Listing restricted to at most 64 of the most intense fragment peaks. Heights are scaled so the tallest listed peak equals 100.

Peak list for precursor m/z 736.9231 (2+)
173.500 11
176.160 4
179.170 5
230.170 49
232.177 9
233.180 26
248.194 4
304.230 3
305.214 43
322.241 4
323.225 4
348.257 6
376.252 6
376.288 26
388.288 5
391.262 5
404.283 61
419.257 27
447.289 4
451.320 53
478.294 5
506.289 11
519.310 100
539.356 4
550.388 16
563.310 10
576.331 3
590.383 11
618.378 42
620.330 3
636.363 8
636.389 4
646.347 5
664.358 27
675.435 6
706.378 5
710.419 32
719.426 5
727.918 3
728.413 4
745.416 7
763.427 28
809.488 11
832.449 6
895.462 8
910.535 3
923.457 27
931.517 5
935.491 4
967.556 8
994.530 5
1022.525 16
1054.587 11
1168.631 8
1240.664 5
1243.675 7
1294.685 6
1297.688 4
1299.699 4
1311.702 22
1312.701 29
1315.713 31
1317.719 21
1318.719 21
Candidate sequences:
1) [+304.2071]-NSGTVC[+57.0215]VK[+304.2071]: 99%
PTMs: a TMTpro tag on the N-terminus, carbamidomethylation on C6 and a TMTpro tag on K8 | Elemental formula: C50[13C]14H111N13[15N]4O19S | Theoretical neutral mass: 1471.8314 Da | Mass error: +0.2 ppm | Backbone bonds with an ion: 7 of 7 | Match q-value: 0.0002 | Protein match: Copine-1 (Cpne1, D4A1R8) | Species: Rattus norvegicus
Fragment assignments:
whole tag: 305.214
a1+: 391.262
b1+: 419.257
y1+: 451.320
a2+: 478.294
b2+: 506.289
y2+: 550.388
b3+: 563.310
a4+: 636.363
b4-H2O+: 646.347
b4+: 664.358
y3+: 710.419
parent-H2O++: 727.918
parent-NH3++: 728.413
b5-H2O+: 745.416
b5+: 763.427
y4+: 809.488
a6+: 895.462
y5+: 910.535
b6+: 923.457
y6+: 967.556
a7+: 994.530
b7+: 1022.525
y7+: 1054.587

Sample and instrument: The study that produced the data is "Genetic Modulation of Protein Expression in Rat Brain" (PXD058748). Source species: Rattus norvegicus. Digestion protease: trypsin. Spectra were recorded on Orbitrap Fusion using HCD fragmentation.